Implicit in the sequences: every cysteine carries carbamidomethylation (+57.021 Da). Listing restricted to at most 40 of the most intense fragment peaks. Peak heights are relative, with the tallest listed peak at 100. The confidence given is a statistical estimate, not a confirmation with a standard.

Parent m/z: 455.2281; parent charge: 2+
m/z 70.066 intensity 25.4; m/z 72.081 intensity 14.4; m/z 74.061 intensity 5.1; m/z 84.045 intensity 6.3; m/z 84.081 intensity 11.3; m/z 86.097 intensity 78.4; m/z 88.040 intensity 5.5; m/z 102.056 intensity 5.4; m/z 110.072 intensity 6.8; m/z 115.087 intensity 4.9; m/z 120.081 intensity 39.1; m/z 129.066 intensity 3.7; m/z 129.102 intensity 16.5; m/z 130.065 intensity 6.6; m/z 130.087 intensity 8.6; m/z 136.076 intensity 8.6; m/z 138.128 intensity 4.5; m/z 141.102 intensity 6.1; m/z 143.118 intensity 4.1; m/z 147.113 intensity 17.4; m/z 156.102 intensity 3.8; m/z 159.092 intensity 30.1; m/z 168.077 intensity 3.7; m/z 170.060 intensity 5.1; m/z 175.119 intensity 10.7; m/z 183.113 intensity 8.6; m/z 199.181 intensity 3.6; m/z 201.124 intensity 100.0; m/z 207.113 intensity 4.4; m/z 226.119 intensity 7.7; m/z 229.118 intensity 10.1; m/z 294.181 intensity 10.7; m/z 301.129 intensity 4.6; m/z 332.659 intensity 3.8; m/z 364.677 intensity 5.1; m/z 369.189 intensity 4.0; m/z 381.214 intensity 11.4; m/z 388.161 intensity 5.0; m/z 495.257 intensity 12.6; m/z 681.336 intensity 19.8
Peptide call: DLWNSFK (fairly confident)
Precursor mass error: +2.7 ppm; Share of listed intensity explained: 71%; Backbone bonds with an ion: 5 of 6; Taxon: Caenorhabditis elegans; Neutral mass: 908.442 Da
Assigned peaks: K-NH3 immonium = 84.081, L/I immonium = 86.097, a1 = 88.040, F immonium = 120.081, y1-H2O = 129.102, y1-NH3 = 130.087, y1 = 147.113, W immonium = 159.092, a2 = 201.124, b2 = 229.118, y2 = 294.181, internal WN = 301.129, y5-NH3²⁺ = 332.659, y3 = 381.214, internal WNS = 388.161, y4 = 495.257, y5 = 681.336

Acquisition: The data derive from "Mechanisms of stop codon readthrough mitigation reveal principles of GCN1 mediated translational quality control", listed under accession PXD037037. The study's record names Caenorhabditis elegans and Homo sapiens. Proteins were subjected to digestion with trypsin. Instrument = Q Exactive HF; fragmentation = HCD.